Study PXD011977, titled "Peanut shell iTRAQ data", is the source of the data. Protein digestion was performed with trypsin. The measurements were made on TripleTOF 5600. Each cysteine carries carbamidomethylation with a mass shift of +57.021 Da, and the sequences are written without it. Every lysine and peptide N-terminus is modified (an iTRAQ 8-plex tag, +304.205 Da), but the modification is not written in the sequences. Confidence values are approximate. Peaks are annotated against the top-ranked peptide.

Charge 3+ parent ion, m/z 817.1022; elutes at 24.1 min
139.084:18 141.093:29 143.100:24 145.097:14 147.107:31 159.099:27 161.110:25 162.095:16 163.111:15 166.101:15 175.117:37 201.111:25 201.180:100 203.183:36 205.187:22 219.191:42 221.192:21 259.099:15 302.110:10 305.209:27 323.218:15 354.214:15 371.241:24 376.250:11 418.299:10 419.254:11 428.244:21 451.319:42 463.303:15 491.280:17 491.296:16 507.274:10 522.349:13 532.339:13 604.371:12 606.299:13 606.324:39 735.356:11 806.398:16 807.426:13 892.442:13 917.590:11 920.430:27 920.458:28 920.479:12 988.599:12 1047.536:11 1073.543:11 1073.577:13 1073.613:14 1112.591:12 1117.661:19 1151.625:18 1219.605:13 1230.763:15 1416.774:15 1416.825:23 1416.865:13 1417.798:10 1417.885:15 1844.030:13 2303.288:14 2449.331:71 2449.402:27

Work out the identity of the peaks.
175.117 is y1, 354.214 is y3-NH3, 371.241 is y3, 463.303 is a1, 491.296 is b1, 606.324 is b2, 735.356 is b3, 806.398 is b4, 917.590 is y5, 920.430 is b5, 1073.543 is b7-NH3, 1117.661 is y7, 1219.605 is b8, 1230.763 is y8, 1416.825 is y10, 1844.030 is y14, 2449.331 is precursor

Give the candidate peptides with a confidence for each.
WDEANIGEIEANKPVR
Probability correct: 99%

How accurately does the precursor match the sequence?
Against the calculated m/z of 817.1147, the error is -15.3 ppm.

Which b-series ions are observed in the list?
b1, b2, b3, b4, b5 and b8.